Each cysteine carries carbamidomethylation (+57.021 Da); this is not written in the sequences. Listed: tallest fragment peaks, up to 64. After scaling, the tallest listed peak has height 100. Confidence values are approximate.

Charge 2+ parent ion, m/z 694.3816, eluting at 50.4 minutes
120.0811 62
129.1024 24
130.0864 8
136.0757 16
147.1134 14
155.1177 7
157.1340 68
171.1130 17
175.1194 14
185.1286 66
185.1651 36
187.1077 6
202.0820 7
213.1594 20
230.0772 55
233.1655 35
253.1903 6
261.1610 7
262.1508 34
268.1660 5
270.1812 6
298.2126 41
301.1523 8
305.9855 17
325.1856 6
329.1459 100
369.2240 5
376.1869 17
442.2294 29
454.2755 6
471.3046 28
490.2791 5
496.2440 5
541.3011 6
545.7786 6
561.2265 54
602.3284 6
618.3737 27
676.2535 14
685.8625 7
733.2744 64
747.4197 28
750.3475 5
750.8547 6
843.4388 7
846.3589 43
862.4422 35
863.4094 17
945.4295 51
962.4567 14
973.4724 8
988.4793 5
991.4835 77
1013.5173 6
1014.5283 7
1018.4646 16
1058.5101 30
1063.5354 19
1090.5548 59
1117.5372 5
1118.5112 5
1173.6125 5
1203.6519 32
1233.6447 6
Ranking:
#1 AIIVEDEFPARK - confident
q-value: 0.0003; From protein: Stage 0 sporulation protein A homolog (CD630_26010, Q182U2); Species: Clostridioides difficile; Neutral mass: 1386.749 Da; Order not fixed by the main ion series: A1-I2, A10-R11
Assigned peaks:
  991.4835 y8
  157.1340 a2
  185.1286 b2
  120.0811 imm F
  1090.5548 y9
  298.2126 b3
  185.1651 internal IV-CO
  862.4422 y7
  1203.6519 y10
  471.3046 y4
  747.4197 y6
  618.3737 y5
  129.1024 y1-H2O
  213.1594 internal IV
  147.1134 y1
  973.4724 y8-H2O
  130.0864 y1-NH3
  685.8625 precursor-NH3²⁺
  1014.5283 b9
  602.3284 y10²⁺
  545.7786 y9²⁺
  454.2755 y4-NH3
  496.2440 y8²⁺

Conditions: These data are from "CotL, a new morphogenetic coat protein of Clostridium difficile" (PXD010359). The biological source of the sample is Clostridioides difficile 630. The study characterises CotL, a spore coat protein of Clostridioides difficile needed for assembly of the spore coat and exosporium. Shotgun proteomics of purified spores was used to identify spore proteins. Only one run, from strain 630 spores, is deposited here. Enzymatic digestion was performed using trypsin. MS/MS on Q Exactive HF, fragmentation by HCD.